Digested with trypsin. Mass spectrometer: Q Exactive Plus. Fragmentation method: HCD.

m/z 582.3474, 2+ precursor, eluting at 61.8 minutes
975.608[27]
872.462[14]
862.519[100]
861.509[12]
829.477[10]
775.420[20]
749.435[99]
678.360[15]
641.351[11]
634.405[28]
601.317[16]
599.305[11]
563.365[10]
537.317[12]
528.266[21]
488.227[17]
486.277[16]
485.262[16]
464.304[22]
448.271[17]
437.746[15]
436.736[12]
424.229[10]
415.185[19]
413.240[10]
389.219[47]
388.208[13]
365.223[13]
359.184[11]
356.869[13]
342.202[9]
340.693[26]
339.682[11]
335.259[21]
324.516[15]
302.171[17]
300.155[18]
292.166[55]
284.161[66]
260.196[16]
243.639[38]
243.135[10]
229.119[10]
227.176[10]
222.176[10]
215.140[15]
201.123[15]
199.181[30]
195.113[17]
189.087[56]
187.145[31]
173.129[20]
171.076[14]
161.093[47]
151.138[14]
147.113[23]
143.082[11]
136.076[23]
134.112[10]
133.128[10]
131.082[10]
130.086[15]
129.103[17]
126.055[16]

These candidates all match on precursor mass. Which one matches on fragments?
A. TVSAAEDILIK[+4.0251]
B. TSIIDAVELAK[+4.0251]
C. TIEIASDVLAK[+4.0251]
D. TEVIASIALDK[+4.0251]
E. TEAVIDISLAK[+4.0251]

B; TSIIDAVELAK[+4.0251].

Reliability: 99%
Annotation:
133.128  y1-H2O
134.112  y1-NH3
151.138  y1
161.093  a2
171.076  b2-H2O
173.129  SI-CO internal
189.087  b2
199.181  II-CO internal
201.123  SI internal
215.140  EL-CO internal
222.176  y2
227.176  II internal
229.119  ID internal
243.135  EL internal
284.161  b3-H2O
300.155  IDA internal
302.171  b3
335.259  y3
342.202  IID internal
413.240  IIDA internal
415.185  DAVE internal
464.304  y4
563.365  y5
601.317  b6
634.405  y6
749.435  y7
862.519  y8
975.608  y9